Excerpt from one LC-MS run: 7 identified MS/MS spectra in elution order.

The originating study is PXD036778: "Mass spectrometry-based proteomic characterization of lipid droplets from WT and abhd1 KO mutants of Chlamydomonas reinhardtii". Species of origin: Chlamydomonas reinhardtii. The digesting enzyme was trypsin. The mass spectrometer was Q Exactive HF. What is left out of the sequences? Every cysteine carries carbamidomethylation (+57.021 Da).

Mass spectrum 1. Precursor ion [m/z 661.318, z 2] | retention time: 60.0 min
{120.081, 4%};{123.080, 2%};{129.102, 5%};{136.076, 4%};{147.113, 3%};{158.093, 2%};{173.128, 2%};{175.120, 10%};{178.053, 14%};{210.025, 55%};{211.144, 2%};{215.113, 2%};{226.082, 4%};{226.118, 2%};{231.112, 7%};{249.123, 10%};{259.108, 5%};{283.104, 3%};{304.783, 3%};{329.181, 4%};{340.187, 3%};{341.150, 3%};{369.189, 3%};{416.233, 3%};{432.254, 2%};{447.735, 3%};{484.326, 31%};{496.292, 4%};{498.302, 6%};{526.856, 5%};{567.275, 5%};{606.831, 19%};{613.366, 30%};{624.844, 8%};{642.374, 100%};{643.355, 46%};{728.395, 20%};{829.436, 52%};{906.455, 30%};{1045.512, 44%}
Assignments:
175.120  y1
484.326  y4
613.366  y5
728.395  y6
829.436  y7
1045.512  y9
158.093  y1-NH3
259.108  b2-H2O
249.123  a2
340.187  int. EPI
120.081  imm(F)
Match: EFDTTDEPIVR
Reliability: near certain
Lower-ranked matches: none found
Cleavages seen: 6 of 10
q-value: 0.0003
Protein match: Uncharacterized protein (CHLRE_16g658526v5, A0A2K3CTC6)
Location: 674-684
Protein's organism: Chlamydomonas reinhardtii
Neutral mass: 1320.621 Da

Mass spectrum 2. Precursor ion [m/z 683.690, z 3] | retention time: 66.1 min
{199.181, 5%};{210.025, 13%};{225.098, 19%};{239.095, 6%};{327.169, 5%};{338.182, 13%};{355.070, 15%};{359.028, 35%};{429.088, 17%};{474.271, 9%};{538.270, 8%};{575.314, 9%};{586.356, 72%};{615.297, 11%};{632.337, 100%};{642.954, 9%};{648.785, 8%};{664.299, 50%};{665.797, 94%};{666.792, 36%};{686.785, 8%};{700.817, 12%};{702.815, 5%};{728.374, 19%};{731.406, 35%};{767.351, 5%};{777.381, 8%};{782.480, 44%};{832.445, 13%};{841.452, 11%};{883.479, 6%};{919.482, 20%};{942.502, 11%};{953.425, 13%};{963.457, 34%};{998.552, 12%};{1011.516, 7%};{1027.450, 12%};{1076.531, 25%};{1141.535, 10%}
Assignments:
575.314  y5
632.337  y6
731.406  y7
832.445  y8
919.482  y9
728.374  b6
841.452  b7
942.502  b8
1011.516  b9-H2O
199.181  a2
Match: LIYSHNLTSTSTVGAEVTR
Reliability: very likely
Lower-ranked matches: none found
Cleavages seen: 8 of 18
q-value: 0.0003
Protein match: Uncharacterized protein (CHLRE_05g241950v5, A8I528)
Location: 187-205
Protein's organism: Chlamydomonas reinhardtii
Neutral mass: 2048.048 Da

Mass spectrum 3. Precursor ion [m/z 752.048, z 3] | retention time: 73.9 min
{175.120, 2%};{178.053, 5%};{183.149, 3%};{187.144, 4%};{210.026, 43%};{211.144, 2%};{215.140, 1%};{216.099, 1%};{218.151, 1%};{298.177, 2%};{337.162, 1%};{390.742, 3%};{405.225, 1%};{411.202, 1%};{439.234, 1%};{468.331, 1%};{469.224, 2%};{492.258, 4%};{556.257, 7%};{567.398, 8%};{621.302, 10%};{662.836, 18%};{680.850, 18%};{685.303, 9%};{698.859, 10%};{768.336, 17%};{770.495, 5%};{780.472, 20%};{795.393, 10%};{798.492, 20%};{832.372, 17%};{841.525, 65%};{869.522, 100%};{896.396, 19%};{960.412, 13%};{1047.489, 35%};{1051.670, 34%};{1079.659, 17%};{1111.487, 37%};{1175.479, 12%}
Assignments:
175.120  y1
469.224  y3
556.257  y4
685.303  y5
1175.479  y9
468.331  b4
567.398  b5
798.492  b8
869.522  b9
1079.659  b11
405.225  y3-CH4SO
492.258  y4-CH4SO
621.302  y5-CH4SO
768.336  y6-CH4SO
896.396  y7-CH4SO
1111.487  y9-CH4SO
780.472  b8-H2O
390.742  b8-H2O 2+
770.495  a8
841.525  a9
1051.670  a11
216.099  int. GSA
298.177  int. PLS
Match: VRVLVSGSAPLSQQM[Oxidation]ESFM[Oxidation]R
Reliability: very likely
Lower-ranked matches: none found
Cleavages seen: 9 of 19
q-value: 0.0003
Protein match: Long-chain-fatty-acid--CoA ligase (CHLRE_03g182050v5, A8JH58)
Location: 380-399
Protein's organism: Chlamydomonas reinhardtii
Neutral mass: 2253.122 Da

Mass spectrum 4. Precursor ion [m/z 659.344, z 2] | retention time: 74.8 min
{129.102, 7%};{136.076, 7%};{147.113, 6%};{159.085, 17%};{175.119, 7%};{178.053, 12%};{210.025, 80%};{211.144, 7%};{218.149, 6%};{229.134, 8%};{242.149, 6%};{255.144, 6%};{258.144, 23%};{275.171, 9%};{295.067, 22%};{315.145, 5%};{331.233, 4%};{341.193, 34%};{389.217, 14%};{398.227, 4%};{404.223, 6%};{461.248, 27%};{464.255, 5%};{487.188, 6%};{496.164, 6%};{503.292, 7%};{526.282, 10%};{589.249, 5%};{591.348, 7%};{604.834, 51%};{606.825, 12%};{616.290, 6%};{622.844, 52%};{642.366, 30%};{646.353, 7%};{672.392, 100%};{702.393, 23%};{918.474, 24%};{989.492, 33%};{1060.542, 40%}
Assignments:
147.113  y1
218.149  y2
331.233  y3
702.393  y6
918.474  y8
989.492  y9
1060.542  y10
258.144  b3
616.290  b7
129.102  y1-H2O
242.149  int. VAA
Match: TGVAATDWNAIAK
Reliability: near certain
Lower-ranked matches: none found
Cleavages seen: 7 of 12
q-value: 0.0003
Protein match: GOLD domain-containing protein (CHLRE_07g315900v5, A0A2K3DIN7)
Location: 92-104
Protein's organism: Chlamydomonas reinhardtii
Neutral mass: 1316.673 Da

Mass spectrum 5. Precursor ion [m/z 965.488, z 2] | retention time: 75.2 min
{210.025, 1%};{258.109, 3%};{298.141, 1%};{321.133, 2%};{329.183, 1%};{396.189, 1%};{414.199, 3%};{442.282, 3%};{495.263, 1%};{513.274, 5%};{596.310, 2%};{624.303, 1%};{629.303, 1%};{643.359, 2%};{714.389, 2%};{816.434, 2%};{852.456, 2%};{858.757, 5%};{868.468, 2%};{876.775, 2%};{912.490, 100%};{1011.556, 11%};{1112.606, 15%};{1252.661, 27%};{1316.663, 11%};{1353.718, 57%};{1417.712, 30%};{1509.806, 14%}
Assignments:
442.282  y4
643.359  y6
714.389  y7
912.490  y9
1011.556  y10
1112.606  y11
1316.663  y13
1417.712  y14
258.109  b3
414.199  b5
513.274  b6
1252.661  y13-CH4SO
1353.718  y14-CH4SO
1509.806  y16-CH4SO
396.189  b5-H2O
495.263  b6-H2O
596.310  b7-H2O
Match: AADVGVTGM[Oxidation]TVPTASNPLGR
Reliability: near certain
Lower-ranked matches: none found
Cleavages seen: 10 of 19
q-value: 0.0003
Protein match: Plasma membrane ATPase (PMA2, Q93Z22)
Location: 990-1009
Protein's organism: Chlamydomonas reinhardtii
Neutral mass: 1928.961 Da

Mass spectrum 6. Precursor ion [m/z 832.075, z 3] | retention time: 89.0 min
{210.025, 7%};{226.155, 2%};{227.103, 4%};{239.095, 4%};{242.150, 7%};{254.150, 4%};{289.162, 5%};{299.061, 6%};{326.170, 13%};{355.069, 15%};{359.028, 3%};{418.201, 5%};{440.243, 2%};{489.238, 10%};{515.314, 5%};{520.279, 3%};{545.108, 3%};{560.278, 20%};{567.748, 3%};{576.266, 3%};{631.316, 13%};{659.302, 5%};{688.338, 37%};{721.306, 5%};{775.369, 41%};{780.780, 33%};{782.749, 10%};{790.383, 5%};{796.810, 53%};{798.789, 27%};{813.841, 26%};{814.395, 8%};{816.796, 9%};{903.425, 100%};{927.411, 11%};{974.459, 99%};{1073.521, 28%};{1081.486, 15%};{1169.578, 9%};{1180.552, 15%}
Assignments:
289.162  y3
418.201  y4
489.238  y5
560.278  y6
631.316  y7
688.338  y8
775.369  y9
903.425  y11
974.459  y12
1073.521  y13
242.150  b2
227.103  int. PE
254.150  int. PGV
326.170  int. PEV
576.266  int. PEVSY
Match: LQPEVSYTYSPGVVAAGSGAAAEGGR
Reliability: very likely
Lower-ranked matches: none found
Cleavages seen: 11 of 25
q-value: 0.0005
Protein match: galactinol--sucrose galactosyltransferase (CHLRE_16g666334v5, A0A2K3CTW5)
Location: 1136-1161
Protein's organism: Chlamydomonas reinhardtii
Neutral mass: 2493.203 Da

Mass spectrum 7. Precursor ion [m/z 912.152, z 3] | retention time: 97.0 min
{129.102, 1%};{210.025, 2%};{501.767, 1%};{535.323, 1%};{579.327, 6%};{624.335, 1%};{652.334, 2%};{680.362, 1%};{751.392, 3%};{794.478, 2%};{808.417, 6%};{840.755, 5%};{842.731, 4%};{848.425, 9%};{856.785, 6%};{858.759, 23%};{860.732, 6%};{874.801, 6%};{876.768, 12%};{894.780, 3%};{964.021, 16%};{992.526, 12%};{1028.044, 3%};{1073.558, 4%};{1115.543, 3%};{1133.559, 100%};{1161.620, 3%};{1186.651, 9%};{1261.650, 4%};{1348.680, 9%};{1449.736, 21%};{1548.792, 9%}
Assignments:
579.327  y5
848.425  y8
1133.559  y11
1261.650  y12
1348.680  y13
1449.736  y14
1548.792  y15
964.021  y19 2+
1028.044  y21 2+
1161.620  y24 2+
680.362  b7
751.392  b8
808.417  b9
1073.558  b12
1186.651  b13
992.526  b21 2+
1115.543  y11-H2O
Match: VPESGPLAGPPALVTSKPSTPGDYAAVR
Reliability: very likely
Lower-ranked matches: none found
Cleavages seen: 13 of 27
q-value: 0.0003
Protein match: Cytochrome c peroxidase, mitochondrial (CHLRE_09g401886v5, A0A2K3DF40)
Location: 87-114
Protein's organism: Chlamydomonas reinhardtii
Neutral mass: 2733.434 Da